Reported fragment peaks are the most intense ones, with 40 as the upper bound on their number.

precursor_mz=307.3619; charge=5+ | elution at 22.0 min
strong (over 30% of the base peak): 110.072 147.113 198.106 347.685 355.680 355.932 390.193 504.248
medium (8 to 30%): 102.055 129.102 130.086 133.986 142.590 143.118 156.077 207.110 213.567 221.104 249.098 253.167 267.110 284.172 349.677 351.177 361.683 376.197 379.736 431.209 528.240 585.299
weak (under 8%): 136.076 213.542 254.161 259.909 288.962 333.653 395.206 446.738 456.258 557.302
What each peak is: {"y1 +K": 147.113, "y2 +H": 284.172, "y2²⁺": 142.590, "y3²⁺ +E": 207.110, "y4 +D": 528.240, "y6²⁺ +GL": 349.677, "b8²⁺": 446.738, "y1-H2O": 129.102, "y1-NH3": 130.086, "y3-H2O": 395.206, "y3-H2O²⁺": 198.106, "internal LREG": 456.258, "immonium E": 102.055, "immonium H": 110.072}
Peptide: LLREGEHGLDEHK (very high)
PTMs: none
Molecular formula: C65H105N21O22
Precursor error: -0.8 ppm
Cleavages seen: 6 of 12
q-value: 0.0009
Source protein: RAB11-binding protein RELCH (Relch, Q148V7)
Taxon: Mus musculus

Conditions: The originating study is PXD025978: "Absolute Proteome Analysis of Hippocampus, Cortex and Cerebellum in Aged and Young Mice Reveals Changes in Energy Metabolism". Sample organism: Mus musculus. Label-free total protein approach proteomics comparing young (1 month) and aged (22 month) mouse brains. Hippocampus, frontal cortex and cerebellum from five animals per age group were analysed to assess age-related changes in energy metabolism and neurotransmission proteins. The digesting enzyme was trypsin. Instrument: Q Exactive HF, HCD.